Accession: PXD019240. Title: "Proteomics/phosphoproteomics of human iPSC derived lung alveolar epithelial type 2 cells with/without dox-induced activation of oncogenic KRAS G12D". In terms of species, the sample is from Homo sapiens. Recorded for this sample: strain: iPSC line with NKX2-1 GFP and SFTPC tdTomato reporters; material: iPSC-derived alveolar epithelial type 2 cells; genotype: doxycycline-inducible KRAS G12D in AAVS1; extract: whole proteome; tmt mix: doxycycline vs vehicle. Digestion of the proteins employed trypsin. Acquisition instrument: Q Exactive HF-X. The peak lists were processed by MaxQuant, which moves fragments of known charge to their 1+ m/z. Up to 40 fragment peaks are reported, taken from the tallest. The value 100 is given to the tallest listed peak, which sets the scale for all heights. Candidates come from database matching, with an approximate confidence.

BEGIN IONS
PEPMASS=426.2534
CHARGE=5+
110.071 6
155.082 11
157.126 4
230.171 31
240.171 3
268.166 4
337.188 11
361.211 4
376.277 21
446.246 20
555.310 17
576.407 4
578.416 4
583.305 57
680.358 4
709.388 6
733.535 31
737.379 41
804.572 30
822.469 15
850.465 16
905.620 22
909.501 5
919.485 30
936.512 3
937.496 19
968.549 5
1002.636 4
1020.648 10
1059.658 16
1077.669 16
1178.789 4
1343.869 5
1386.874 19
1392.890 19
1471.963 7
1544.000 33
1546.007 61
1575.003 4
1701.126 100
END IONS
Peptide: [+229.1629]-SEHPGLSIGDTAK[+229.1629]K[+229.1629]
Match confidence: 99%
Modifications: a TMT 6/10/11-plex tag on the N-terminus, a TMT 6/10/11-plex tag on K13 and a TMT 6/10/11-plex tag on K14; Calculated monoisotopic mass: 2126.2304 Da; Precursor error: +0.1 ppm; Share of listed intensity explained: 60%; Protein match: High mobility group protein B2 (HMGB2, P26583); Location: 115-128; Neutral mass: 2126.231 Da
Matched peaks: 110.071 = imm H, 155.082 = internal-PG, 230.171 = cleaved tag, 268.166 = internal-PGL, 376.277 = y1, 446.246 = b2, 555.310 = a3, 583.305 = b3, 680.358 = b4, 709.388 = a5, 733.535 = y2, 737.379 = b5, 804.572 = y3, 822.469 = a6, 850.465 = b6, 905.620 = y4, 909.501 = a7, 919.485 = b7-H2O, 937.496 = b7, 1002.636 = y5-H2O, 1020.648 = y5, 1059.658 = y6-H2O, 1077.669 = y6